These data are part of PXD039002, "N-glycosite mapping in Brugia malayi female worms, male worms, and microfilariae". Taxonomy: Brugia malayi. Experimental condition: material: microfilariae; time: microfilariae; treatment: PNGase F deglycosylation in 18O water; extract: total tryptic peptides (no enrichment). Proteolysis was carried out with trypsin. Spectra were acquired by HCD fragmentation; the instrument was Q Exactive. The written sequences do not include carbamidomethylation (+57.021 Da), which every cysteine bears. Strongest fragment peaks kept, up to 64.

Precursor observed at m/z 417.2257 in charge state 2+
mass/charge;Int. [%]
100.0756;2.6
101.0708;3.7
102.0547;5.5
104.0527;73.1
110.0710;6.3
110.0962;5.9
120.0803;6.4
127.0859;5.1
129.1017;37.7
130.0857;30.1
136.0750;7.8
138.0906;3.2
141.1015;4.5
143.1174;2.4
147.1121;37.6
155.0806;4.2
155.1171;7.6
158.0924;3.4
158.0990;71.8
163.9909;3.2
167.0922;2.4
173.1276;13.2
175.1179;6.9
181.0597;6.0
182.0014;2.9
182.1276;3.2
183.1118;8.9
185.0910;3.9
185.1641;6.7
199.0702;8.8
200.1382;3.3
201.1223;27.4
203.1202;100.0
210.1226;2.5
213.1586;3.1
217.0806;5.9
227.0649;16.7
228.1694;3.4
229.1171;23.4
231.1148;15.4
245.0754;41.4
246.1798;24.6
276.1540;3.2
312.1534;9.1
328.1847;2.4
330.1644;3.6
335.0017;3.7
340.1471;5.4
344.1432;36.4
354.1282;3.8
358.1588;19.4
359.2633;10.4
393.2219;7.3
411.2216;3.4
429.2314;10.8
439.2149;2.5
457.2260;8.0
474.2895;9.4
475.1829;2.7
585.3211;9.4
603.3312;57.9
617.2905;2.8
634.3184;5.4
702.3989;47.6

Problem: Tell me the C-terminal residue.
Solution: Lysine (K)

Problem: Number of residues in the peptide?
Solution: The peptide has 7 residues.

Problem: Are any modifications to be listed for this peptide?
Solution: No, there is none to report.

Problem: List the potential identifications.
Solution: MVEEVVK (confidence 0.98)

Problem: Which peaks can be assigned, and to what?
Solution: [(147.11, "y1"), (246.18, "y2"), (474.29, "y4"), (603.33, "y5"), (702.40, "y6"), (231.11, "b2"), (129.10, "y1-H2O"), (130.09, "y1-NH3"), (228.17, "y2-H2O"), (585.32, "y5-H2O"), (203.12, "a2"), (201.12, "internal VE-CO"), (229.12, "internal VE"), (328.18, "internal EVV"), (340.15, "internal VEE-H2O"), (358.16, "internal VEE"), (457.23, "internal VEEV"), (102.05, "imm E"), (104.05, "imm M")]

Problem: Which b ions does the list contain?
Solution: b2.

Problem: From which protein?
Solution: Bm14671, isoform b (Bm14671, A0A0K0J1C5), residues 177 to 183.